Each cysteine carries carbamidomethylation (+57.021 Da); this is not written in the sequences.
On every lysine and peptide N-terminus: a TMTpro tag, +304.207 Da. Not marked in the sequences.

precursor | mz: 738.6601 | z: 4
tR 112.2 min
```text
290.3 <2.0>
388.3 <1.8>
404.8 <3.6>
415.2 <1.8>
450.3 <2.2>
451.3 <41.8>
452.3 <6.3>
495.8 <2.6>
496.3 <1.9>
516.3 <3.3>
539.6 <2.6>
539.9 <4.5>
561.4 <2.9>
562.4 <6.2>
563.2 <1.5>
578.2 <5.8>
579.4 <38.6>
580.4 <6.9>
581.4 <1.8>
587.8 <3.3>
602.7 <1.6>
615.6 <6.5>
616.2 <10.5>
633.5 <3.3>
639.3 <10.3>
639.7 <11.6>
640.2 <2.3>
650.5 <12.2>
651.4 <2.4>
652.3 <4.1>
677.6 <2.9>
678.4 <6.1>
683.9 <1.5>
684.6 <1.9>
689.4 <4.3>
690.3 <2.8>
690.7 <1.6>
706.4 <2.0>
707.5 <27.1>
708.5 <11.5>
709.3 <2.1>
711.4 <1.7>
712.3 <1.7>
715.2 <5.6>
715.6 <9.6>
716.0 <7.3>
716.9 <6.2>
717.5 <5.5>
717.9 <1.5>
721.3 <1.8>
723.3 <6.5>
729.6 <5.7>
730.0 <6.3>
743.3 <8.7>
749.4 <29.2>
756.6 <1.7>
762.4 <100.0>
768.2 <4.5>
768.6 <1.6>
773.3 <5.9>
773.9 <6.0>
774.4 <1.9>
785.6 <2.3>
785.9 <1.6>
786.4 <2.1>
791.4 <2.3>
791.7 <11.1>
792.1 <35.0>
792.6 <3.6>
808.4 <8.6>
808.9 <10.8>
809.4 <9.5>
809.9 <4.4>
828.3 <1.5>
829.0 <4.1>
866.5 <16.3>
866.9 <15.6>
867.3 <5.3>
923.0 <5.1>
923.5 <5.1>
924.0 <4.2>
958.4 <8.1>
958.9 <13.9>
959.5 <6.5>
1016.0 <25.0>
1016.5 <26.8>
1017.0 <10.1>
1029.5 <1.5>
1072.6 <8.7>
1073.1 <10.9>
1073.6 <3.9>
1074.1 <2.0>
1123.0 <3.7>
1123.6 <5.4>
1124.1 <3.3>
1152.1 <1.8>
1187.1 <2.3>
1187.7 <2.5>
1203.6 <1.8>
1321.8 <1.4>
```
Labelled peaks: 451.3 y1 +K; 579.4 y2 +Q; 650.5 y3 +A; 707.5 y4 +G; 808.4 y5 +T; 404.8 y5²⁺; 495.8 b6²⁺; 587.8 b8²⁺ +AL; 808.9 b12²⁺; 866.5 b13²⁺ +D; 958.9 b15²⁺ +LA; 1016.5 b16²⁺ +D; 1073.1 b17²⁺ +L; 1187.1 b20²⁺ +TGA; 561.4 y2-H2O; 562.4 y2-NH3; 689.4 y4-H2O; 452.3 y1 M+1; 563.2 y2-NH3 M+1; 580.4 y2 M+1; 651.4 y3 M+1; 708.5 y4 M+1
ID: SRDLVDALEELADLADLTGAQK (99%)
Molecular formula: C115[13C]14H217N29[15N]4O44 | Calculated mass: 2950.6108 Da | Precursor error: +0.2 ppm | Explained intensity: 34% | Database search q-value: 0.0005 | Organism: Streptomyces formicae

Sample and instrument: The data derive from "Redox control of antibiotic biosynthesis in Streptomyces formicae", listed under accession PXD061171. The sample analysed here came from Streptomyces formicae. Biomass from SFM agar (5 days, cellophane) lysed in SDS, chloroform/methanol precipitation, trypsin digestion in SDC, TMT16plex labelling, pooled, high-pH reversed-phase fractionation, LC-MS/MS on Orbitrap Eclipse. Proteins were digested with trypsin. Data were collected with CID fragmentation on Orbitrap Eclipse. The fragment scans are low resolution (about ±0.5 m/z).